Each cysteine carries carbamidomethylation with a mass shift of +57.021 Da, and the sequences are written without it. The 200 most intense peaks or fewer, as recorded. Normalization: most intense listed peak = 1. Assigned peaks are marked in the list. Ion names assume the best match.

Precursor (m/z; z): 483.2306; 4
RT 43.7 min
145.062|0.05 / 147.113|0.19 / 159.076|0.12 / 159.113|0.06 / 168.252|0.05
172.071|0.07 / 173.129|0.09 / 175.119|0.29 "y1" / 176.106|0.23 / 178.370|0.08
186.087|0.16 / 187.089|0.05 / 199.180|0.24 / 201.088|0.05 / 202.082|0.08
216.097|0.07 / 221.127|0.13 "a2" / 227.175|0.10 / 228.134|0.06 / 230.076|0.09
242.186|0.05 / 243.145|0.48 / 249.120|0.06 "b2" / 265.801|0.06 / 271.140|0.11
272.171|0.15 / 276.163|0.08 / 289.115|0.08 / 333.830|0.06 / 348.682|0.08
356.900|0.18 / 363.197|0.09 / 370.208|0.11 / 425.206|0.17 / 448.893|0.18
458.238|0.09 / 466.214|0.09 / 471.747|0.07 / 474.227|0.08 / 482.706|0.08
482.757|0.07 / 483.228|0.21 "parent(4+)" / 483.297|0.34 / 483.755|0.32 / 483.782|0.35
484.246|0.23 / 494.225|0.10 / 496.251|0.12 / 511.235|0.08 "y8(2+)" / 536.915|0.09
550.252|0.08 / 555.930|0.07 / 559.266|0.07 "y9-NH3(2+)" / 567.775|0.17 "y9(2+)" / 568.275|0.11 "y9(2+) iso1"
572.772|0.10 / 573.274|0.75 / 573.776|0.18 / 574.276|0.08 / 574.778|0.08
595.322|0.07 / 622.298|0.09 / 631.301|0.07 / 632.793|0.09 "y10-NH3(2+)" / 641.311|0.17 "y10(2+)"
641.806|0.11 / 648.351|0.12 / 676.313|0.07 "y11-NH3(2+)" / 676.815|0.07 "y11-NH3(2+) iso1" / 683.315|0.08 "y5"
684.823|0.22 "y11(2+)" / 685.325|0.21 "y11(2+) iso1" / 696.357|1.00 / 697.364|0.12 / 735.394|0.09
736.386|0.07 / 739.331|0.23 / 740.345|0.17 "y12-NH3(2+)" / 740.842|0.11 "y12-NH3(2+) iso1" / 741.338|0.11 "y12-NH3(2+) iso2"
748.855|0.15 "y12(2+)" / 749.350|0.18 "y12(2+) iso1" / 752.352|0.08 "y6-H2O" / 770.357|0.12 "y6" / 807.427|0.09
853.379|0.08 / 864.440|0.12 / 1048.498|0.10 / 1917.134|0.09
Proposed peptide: FTGQQSFLNHSNHQER
Match confidence: 99%
Formula: C82H120N28O27
Mass error: +2.9 ppm
Share of listed intensity explained: 24%
Bonds covered: 9 of 15

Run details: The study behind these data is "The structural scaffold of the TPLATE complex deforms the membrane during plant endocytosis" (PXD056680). Organism: Arabidopsis thaliana. Digestion of the proteins employed trypsin.